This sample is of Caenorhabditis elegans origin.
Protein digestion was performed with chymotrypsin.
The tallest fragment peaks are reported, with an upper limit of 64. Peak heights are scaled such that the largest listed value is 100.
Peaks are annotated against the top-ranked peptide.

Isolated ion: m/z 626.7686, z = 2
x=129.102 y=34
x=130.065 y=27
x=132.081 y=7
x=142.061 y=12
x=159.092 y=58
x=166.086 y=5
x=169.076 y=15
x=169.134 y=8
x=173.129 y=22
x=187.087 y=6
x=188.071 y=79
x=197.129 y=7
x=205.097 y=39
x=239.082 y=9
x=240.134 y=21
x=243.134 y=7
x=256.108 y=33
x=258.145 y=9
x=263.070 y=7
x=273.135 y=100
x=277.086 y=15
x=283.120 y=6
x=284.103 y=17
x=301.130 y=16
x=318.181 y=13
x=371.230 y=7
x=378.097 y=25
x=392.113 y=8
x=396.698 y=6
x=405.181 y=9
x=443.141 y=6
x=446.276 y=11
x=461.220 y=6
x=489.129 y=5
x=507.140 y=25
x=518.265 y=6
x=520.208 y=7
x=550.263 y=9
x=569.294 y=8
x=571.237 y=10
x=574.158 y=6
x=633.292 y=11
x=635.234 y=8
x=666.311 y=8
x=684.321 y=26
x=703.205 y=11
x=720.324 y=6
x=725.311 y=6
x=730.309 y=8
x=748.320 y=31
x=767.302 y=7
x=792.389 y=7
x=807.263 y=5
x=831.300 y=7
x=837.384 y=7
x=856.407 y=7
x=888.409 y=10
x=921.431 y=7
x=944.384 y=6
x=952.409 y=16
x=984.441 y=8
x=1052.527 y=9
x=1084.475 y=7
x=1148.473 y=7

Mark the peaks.
205.097 (y1), 318.181 (y2), 446.276 (y3), 837.384 (y6), 952.409 (y7), 301.130 (b2), 807.263 (b6), 187.087 (y1-H2O), 888.409 (y7-CH4SO), 283.120 (b2-H2O), 284.103 (b2-NH3), 984.441 (b8-CH4SO), 273.135 (a2), 371.230 (internal EKI), 378.097 (internal DDM[+15.9949]), 392.113 (internal DM[+15.9949]E), 405.181 (internal M[+15.9949]EK), 507.140 (internal DDM[+15.9949]E), 518.265 (internal M[+15.9949]EKI), 520.208 (internal DM[+15.9949]EK), 159.092 (imm(W))

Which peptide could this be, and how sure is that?
NWDDM[+15.9949]EKIW
Confidence: very high

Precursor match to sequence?
Against the calculated m/z of 626.7688, the error is -0.3 ppm.

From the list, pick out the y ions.
y1, y2, y3, y6 and y7.

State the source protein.
Actin-1 (act-1, P0DM41), residues 79 to 87; number of other genes with the same peptide: 3.